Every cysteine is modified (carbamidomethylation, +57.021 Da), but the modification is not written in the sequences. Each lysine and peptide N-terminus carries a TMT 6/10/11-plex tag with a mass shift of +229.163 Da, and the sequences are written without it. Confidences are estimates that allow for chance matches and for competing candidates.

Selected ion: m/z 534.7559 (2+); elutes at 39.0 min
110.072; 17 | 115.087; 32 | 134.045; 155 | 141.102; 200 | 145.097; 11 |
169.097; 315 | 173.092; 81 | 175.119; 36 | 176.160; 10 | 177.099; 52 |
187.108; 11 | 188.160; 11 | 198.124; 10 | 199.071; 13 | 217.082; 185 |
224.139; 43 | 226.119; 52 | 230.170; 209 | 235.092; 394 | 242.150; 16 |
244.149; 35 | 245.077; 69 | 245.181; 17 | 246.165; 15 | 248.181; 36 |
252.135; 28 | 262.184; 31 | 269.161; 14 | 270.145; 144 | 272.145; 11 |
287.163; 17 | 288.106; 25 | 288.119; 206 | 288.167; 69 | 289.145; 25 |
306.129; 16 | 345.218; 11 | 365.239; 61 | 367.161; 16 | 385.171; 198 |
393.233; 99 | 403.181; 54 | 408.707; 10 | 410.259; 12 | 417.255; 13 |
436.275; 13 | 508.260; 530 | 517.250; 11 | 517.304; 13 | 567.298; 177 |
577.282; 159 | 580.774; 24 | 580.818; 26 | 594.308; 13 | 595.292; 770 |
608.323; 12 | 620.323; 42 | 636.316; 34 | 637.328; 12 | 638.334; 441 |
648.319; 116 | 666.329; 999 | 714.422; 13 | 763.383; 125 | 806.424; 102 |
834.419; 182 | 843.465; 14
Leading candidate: YDSAPATD
Conf.: near certain, 99%
PTMs: only the fixed ones; Elemental formula: C43[13C]4H70N9[15N]O18; Explained intensity: 86%; Cleavages seen: 7 of 7; Peptide ends: one end was not made by the enzyme
What each peak is: 134.045 y1, 141.102 int AP-CO, 145.097 int AT-CO, 169.097 int AP, 173.092 int AT, 217.082 y2-H2O, 230.170 tag ion, 235.092 y2, 252.135 int PAT-H2O, 270.145 int PAT, 288.119 y3-H2O, 306.129 y3, 365.239 a1, 385.171 y4-H2O, 393.233 b1, 403.181 y4, 508.260 b2, 567.298 a3, 577.282 b3-H2O, 595.292 b3, 638.334 a4, 648.319 b4-H2O, 666.329 b4, 763.383 b5, 806.424 a6, 834.419 b6

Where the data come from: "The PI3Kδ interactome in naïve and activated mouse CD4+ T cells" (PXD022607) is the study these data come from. Species sampled: Mus musculus. Sample conditions: material: CD4+ T cell blasts; extract: streptavidin affinity purification; mixed: p110δ-AviTag vs control pull-down, unstimulated vs TCR-stimulated. The digest was prepared with trypsin. These are HCD spectra acquired on Q Exactive Plus.